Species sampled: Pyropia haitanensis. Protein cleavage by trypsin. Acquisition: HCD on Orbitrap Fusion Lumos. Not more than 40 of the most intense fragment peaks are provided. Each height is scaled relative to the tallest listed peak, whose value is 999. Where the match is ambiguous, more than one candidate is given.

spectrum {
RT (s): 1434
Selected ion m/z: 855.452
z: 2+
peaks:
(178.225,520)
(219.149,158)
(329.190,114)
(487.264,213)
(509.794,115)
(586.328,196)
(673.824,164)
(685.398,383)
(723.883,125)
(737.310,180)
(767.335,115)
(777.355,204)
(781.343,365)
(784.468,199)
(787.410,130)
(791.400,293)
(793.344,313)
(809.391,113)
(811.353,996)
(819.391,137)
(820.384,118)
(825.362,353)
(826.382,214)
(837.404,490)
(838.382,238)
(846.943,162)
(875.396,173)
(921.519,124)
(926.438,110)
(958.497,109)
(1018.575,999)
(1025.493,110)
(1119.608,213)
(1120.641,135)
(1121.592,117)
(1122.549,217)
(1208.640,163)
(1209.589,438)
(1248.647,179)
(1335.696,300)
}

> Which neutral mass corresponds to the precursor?
The neutral mass is 1708.889 Da, from (m/z − 1.00728) × 2.

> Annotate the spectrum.
329.190 [y3], 487.264 [y5], 586.328 [y6], 685.398 [y7], 784.468 [y8], 921.519 [y9], 1018.575 [y10], 509.794 [y10++], 1119.608 [y11], 1248.647 [y12], 1335.696 [y13], 926.438 [b8], 1025.493 [b9], 723.883 [y14-NH3++], 219.149 [a2], 846.943 [prec-NH3++]

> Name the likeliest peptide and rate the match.
VFQSETPHVVVGTPGR [0.99]